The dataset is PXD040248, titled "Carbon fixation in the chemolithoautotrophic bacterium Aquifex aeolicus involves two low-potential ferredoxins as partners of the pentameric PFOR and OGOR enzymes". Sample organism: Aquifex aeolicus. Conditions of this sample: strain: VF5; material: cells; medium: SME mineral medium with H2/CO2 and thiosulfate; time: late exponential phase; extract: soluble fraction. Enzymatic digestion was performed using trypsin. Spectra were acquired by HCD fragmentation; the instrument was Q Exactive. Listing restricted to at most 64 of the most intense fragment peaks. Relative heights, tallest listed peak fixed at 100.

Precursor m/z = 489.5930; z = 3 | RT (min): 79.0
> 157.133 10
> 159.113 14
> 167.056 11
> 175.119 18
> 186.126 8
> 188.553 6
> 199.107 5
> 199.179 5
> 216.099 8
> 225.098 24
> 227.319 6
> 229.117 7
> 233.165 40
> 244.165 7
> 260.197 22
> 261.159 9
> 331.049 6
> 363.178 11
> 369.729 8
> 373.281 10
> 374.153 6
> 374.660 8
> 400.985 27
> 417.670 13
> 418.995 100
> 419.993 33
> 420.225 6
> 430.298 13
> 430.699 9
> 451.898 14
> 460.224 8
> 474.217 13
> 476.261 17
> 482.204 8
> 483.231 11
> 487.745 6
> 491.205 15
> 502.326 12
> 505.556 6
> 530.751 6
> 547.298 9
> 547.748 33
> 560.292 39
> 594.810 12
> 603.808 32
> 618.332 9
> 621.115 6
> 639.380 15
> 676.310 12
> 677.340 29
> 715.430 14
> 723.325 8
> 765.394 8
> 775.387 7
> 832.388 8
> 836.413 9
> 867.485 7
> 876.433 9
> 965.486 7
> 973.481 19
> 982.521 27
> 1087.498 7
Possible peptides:
1. IFSHDEVHELLK	0.99
Mods: none; Monoisotopic mass: 1465.7565 Da; Matched intensity: 38%; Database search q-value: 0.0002; From protein: Methyltransferase regulatory domain-containing protein (aq_1085, O67177); Taxon: Aquifex aeolicus; Order taken from the database: L11-K12
Annotated peaks:
> 157.133 10 = ?
> 159.113 14 = ?
> 167.056 11 = ?
> 175.119 18 = ?
> 186.126 8 = ?
> 188.553 6 = ?
> 199.107 5 = ?
> 199.179 5 = ?
> 216.099 8 = ?
> 225.098 24 = ?
> 227.319 6 = ?
> 229.117 7 = ?
> 233.165 40 = a2
> 244.165 7 = ?
> 260.197 22 = y2
> 261.159 9 = b2
> 331.049 6 = ?
> 363.178 11 = ?
> 369.729 8 = y6++
> 373.281 10 = y3
> 374.153 6 = ?
> 374.660 8 = ?
> 400.985 27 = ?
> 417.670 13 = ?
> 418.995 100 = ?
> 419.993 33 = ?
> 420.225 6 = ?
> 430.298 13 = ?
> 430.699 9 = ?
> 451.898 14 = y11+++
> 460.224 8 = ?
> 474.217 13 = b8-H2O++
> 476.261 17 = ?
> 482.204 8 = ?
> 483.231 11 = b8++
> 487.745 6 = ?
> 491.205 15 = ?
> 502.326 12 = y4
> 505.556 6 = ?
> 530.751 6 = ?
> 547.298 9 = ?
> 547.748 33 = b9++
> 560.292 39 = y9++
> 594.810 12 = y10-H2O++
> 603.808 32 = y10++
> 618.332 9 = ?
> 621.115 6 = ?
> 639.380 15 = y5
> 676.310 12 = ?
> 677.340 29 = y11++
> 715.430 14 = ?
> 723.325 8 = ?
> 765.394 8 = ?
> 775.387 7 = ?
> 832.388 8 = ?
> 836.413 9 = ?
> 867.485 7 = y7
> 876.433 9 = ?
> 965.486 7 = y8-NH3
> 973.481 19 = ?
> 982.521 27 = y8
> 1087.498 7 = ?
Probably mixed in: HGPAIAAFTNPTVNSYHR, charge 4, m/z 489.00; its peaks: y1 175.119, b4 363.178, b5 476.261, b6 547.298, b7 618.332, y6 775.387, y7 876.433, y8 973.481